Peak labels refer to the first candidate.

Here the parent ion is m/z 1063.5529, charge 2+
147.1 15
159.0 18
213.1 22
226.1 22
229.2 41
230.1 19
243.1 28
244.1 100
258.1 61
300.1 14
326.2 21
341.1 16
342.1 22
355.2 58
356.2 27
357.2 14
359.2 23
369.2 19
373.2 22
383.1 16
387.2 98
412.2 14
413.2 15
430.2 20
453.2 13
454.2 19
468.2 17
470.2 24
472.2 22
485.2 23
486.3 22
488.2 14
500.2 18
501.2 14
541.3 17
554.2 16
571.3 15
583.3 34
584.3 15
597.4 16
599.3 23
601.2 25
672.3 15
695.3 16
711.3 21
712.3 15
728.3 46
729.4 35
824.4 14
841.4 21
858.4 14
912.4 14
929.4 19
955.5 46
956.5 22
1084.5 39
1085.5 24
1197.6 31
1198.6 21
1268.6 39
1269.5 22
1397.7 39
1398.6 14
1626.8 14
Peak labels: {"y2": 244.1, "b4": 387.2, "b3": 258.1, "y3-H2O": 355.2, "y6": 728.3, "y8": 955.5, "y12": 1397.7, "y9": 1084.5, "y11": 1268.6, "b6-H2O": 583.3, "y10": 1197.6, "b6": 601.2, "y9 13C": 1085.5, "y10(2+)": 599.3, "a4": 359.2, "y2-H2O": 226.1, "y3": 373.2, "a5": 472.2, "y4": 486.3, "y11 13C": 1269.5, "y8 13C": 956.5, "y7": 841.4, "b7-H2O or y6-NH3": 711.3, "y10 13C": 1198.6, "b4-H2O": 369.2, "b9": 929.4, "b5": 500.2, "b2": 159.0, "y4-H2O": 468.2, "y5-NH3": 597.4, "b6-H2O 13C": 584.3, "y1": 147.1, "y14": 1626.8, "b9-NH3": 912.4, "b8": 858.4, "y7-NH3": 824.4}
ID: SAVEITQEALENINQLEPK (0.99)
Modifications: none; Formula: C91H152N24O34; Intensity explained: 67%; Bond coverage: 16 of 18; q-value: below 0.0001; From protein: Glutamyl-tRNA(Gln) amidotransferase subunit A (gatA, Q113L8); Organism: Trichodesmium erythraeum

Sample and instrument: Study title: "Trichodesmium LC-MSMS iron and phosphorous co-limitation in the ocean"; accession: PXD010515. Organism: Trichodesmium erythraeum IMS101. Proteolytic enzyme: trypsin. Spectra from Orbitrap Fusion. The fragment scans are low resolution (about ±0.5 m/z).